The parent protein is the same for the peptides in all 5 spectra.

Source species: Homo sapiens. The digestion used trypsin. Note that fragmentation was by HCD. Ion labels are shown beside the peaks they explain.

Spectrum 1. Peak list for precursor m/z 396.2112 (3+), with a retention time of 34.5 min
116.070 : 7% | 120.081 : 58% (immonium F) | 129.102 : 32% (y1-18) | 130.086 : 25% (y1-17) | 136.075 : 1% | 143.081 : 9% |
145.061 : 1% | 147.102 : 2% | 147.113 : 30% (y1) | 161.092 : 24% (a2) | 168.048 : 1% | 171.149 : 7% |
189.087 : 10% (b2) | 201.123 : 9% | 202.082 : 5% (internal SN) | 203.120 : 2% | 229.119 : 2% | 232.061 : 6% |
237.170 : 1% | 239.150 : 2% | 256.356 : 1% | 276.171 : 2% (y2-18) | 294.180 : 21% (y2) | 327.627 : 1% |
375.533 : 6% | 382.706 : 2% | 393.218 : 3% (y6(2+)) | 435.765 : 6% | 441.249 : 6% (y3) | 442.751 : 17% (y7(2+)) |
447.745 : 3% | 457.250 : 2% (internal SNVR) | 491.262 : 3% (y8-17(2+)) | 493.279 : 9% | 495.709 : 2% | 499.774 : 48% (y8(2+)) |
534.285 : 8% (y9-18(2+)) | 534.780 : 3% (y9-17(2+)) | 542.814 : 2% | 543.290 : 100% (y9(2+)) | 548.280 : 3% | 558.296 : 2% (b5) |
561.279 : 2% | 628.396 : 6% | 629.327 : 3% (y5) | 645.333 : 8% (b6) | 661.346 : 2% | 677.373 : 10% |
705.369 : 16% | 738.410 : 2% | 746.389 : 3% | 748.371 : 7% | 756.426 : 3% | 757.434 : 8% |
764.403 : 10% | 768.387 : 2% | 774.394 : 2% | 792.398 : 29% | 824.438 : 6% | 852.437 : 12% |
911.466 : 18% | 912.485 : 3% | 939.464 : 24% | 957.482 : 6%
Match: TSNVRSTFFK
Probability correct: 99%
Other possibilities: none in contention

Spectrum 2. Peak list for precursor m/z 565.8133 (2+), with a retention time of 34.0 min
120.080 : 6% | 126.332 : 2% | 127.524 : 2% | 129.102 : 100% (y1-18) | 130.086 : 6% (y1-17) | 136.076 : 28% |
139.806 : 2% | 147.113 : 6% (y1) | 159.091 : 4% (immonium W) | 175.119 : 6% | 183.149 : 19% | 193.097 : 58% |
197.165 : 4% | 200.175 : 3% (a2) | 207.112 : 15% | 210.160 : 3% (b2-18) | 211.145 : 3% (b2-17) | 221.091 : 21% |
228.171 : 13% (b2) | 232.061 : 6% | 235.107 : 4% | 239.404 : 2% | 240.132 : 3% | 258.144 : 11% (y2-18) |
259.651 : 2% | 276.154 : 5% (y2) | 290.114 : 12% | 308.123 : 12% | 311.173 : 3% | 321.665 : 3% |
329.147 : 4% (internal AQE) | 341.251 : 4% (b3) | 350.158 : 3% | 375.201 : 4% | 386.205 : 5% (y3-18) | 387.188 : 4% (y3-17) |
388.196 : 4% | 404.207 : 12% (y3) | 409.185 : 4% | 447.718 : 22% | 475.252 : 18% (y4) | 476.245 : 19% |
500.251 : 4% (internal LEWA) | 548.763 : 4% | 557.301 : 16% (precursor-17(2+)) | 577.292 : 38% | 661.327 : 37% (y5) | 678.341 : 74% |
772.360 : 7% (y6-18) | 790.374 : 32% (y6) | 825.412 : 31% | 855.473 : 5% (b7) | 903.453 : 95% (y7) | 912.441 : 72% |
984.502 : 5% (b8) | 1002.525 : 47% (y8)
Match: KVLEWAQEK
Probability correct: 99%
Other possibilities: none in contention

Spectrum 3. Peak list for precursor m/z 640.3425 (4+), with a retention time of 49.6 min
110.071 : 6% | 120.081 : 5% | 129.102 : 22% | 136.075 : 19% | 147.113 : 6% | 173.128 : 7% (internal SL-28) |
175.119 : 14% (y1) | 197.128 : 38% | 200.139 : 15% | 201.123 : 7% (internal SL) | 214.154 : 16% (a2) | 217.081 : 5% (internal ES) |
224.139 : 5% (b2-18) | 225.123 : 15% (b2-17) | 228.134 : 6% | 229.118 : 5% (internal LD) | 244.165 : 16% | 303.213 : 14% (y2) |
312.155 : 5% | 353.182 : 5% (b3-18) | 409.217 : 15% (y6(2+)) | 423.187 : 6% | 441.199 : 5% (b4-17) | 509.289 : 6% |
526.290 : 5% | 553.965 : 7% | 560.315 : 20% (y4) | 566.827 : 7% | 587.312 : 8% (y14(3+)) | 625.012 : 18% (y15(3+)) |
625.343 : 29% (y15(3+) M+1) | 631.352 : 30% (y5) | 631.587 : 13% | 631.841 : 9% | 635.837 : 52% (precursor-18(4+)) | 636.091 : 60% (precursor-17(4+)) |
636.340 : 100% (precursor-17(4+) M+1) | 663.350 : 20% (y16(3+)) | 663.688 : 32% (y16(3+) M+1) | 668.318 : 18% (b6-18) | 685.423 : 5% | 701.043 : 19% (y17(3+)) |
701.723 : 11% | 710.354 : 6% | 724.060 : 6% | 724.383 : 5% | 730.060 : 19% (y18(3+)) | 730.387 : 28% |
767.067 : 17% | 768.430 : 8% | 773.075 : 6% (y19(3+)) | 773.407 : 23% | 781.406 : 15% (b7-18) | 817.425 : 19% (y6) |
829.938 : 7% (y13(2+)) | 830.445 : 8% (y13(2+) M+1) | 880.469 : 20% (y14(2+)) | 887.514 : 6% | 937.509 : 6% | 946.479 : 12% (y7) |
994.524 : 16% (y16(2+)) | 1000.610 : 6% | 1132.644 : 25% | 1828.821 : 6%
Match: QLESLDLTDEKKVLEWAQEKR
Probability correct: 99%
Other possibilities: none in contention

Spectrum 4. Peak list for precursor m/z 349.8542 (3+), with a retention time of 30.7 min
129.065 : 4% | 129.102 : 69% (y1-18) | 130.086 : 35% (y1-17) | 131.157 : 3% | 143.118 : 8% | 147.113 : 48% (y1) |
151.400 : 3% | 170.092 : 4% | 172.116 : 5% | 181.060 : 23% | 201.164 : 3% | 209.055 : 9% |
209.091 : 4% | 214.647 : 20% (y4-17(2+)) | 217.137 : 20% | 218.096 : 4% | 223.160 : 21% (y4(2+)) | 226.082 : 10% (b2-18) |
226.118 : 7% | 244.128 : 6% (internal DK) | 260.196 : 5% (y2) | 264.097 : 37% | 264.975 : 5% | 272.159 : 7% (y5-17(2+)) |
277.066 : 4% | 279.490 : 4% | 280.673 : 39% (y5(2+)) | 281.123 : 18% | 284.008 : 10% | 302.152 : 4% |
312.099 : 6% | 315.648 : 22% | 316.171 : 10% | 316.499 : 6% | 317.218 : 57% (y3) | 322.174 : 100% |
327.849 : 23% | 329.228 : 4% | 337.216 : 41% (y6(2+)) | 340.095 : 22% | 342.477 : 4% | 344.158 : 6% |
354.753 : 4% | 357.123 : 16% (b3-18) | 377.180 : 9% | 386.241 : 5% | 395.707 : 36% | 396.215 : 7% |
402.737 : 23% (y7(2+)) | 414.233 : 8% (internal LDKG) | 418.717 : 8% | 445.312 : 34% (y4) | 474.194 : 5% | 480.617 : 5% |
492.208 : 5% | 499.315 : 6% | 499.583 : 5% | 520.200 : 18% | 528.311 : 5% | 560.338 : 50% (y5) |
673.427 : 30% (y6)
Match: ENMLDKGIK
Probability correct: 99%
Other possibilities: none in contention

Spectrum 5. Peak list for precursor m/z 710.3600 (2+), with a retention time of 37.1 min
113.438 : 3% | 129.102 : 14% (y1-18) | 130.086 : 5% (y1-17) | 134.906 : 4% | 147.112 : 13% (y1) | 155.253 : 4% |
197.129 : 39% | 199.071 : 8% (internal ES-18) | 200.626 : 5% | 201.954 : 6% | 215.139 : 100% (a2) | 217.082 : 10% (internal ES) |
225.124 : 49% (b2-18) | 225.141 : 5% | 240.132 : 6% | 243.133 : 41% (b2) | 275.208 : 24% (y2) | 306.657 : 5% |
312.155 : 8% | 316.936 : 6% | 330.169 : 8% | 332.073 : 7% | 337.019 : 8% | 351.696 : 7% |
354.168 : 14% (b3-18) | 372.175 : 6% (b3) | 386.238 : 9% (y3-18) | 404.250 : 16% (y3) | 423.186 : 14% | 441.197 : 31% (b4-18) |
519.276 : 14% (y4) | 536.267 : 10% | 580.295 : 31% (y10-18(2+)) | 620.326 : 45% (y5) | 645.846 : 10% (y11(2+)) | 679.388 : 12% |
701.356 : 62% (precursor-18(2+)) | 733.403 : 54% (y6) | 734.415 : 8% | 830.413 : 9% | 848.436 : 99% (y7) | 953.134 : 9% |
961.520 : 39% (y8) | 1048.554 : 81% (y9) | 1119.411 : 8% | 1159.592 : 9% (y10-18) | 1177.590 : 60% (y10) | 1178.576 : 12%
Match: Q(deam)LESLDLTDEKK
Probability correct: 99%
Other possibilities: none in contention

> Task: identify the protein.
Protein FAM118B (FAM118B, Q9BPY3).

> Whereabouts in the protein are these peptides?
TSNVRSTFFK (115-124), QLESLDLTDEKK (178-189), QLESLDLTDEKKVLEWAQEKR (178-198), KVLEWAQEK (189-197), ENMLDKGIK (291-299).

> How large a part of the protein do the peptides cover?
Coverage by residue: 40 of 351 (11%).